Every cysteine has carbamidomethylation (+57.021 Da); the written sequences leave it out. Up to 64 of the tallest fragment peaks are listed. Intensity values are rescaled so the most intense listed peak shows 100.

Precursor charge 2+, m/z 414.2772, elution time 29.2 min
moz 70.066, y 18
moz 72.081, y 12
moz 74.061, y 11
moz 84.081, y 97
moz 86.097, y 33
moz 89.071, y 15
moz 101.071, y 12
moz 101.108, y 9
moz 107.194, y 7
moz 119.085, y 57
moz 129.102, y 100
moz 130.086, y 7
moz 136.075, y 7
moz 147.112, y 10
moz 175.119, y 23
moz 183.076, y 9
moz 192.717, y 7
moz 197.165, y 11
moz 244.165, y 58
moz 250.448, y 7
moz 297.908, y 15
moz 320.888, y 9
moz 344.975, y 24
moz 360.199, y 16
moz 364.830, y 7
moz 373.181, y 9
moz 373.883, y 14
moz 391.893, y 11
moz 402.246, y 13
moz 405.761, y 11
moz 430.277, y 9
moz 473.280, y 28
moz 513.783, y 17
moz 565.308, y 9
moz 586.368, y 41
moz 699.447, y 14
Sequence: KLLIANR
Est. probability: 99%
Modifications: none
Theoretical neutral mass: 826.5389 Da
Precursor error: +1.2 ppm
Bonds covered: 5 of 6
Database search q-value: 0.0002
Organism: Bacillus atrophaeus
Neutral mass: 826.540 Da
Residues whose order the peaks leave open: A5-N6
Fragment matches:
m/z 84.081: imm. K-NH3
m/z 586.368: y5
m/z 86.097: imm. L/I
m/z 473.280: y4
m/z 175.119: y1
m/z 360.199: y3
m/z 699.447: y6
m/z 405.761: precursor-NH3(2+)
m/z 101.108: a1

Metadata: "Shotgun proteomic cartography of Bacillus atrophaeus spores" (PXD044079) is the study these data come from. Sample source (organism): Bacillus atrophaeus ATCC 9372. Experimental condition: strain: ATCC 9372; material: spores; extract: SDS-PAGE single band, trypsin digest. Protease: trypsin. The instrument in this experiment was Q Exactive HF.